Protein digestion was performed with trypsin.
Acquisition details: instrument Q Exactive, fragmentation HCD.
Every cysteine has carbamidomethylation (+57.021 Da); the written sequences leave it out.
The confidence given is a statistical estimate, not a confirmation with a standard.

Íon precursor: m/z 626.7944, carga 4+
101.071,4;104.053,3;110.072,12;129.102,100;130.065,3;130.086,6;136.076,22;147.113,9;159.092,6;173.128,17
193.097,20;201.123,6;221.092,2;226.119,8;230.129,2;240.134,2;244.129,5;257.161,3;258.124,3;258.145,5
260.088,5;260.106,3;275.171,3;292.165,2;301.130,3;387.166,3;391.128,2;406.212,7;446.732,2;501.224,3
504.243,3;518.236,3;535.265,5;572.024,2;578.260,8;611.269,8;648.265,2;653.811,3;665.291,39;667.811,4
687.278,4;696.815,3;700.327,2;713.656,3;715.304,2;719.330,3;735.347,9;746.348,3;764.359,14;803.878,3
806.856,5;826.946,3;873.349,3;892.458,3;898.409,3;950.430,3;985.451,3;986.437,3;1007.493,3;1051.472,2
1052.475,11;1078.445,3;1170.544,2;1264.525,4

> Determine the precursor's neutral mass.
2503.148 Da, which is the difference m/z − 1.00728 multiplied by 4.

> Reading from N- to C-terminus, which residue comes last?
Lysine, K.

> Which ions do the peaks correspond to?
101.07 -> imm(Q); 104.05 -> imm(M); 110.07 -> imm(H); 129.10 -> y1-H2O; 130.09 -> y1-NH3; 136.08 -> imm(Y); 147.11 -> y1; 159.09 -> imm(W); 193.10 -> a2; 221.09 -> b2; 230.13 -> int. WA-CO; 244.13 -> int. DK; 257.16 -> y2-H2O; 258.12 -> int. WA; 258.15 -> y2-NH3; 260.09 -> int. SGD; 260.11 -> int. MQ; 275.17 -> y2; 292.17 -> int. YK; 301.13 -> int. YH; 387.17 -> int. WAE; 391.13 -> int. SGDM; 406.21 -> y3; 446.73 -> y8^2; 504.24 -> y9^2; 518.24 -> b8^2; 535.27 -> b4; 578.26 -> y5; 611.27 -> b10^2; 648.27 -> y6-NH3; 665.29 -> y6; 667.81 -> b11^2; 700.33 -> b18^3; 719.33 -> y18^3; 735.35 -> b6; 746.35 -> y7-H2O; 764.36 -> y7; 803.88 -> y14^2; 806.86 -> b13^2; 892.46 -> y8; 898.41 -> b7; 985.45 -> y17^2; 1170.54 -> y10

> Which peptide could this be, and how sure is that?
GYKWAEYHADIYDKVSGDMQK
Assignment confidence: 0.99

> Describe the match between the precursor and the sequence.
The mass error is +0.3 ppm, as the calculated m/z is 626.7942.

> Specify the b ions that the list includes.
b2, b4, b6, b7, b8, b10, b11, b13 and b18.

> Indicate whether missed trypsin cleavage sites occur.
The missed-cleavage count is 2, with no cut after K3 and K14.